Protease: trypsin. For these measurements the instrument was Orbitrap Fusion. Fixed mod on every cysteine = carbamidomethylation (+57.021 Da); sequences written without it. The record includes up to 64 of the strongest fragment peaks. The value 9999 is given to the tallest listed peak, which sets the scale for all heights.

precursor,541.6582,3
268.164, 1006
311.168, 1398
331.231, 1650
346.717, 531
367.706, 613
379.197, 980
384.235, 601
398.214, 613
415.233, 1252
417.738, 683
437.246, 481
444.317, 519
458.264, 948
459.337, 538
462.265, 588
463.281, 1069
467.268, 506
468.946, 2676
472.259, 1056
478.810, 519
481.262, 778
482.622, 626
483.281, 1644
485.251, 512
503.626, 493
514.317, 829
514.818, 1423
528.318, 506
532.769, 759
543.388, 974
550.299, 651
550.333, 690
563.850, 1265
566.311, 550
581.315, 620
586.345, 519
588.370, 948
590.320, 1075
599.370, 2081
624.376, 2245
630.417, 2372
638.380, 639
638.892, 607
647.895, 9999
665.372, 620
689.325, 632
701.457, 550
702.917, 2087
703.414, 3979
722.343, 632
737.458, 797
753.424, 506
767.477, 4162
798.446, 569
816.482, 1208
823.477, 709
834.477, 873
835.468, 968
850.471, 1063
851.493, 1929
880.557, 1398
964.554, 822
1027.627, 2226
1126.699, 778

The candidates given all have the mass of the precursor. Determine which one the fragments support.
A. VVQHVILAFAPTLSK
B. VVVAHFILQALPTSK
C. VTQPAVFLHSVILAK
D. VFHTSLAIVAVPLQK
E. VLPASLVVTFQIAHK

C, that is, VTQPAVFLHSVILAK. In terms of matched b and y ions, the counts are 2 for A, 0 for B, 15 for C, 1 for D and 2 for E.

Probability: 99%
Assigned peaks: y3 = 331.231 | y4 = 444.317 | y5 = 543.388 | y6 = 630.417 | y7 = 767.477 | y7^2 = 384.235 | y8 = 880.557 | y9 = 1027.627 | y9^2 = 514.317 | y10 = 1126.699 | y10^2 = 563.850 | y11^2 = 599.370 | y12^2 = 647.895 | b11^2 = 590.320 | b13^2 = 703.414 | y12-18^2 = 638.892 | y13-18^2 = 702.917 | b3-18 = 311.168 | b11-18^2 = 581.315 | internal-PAV = 268.164 | internal-FLH = 398.214 | internal-PAVF = 415.233 | internal-LHSV = 437.246 | internal-FLHS = 485.251 | internal-PAVFL = 528.318 | internal-PAVFLH = 665.372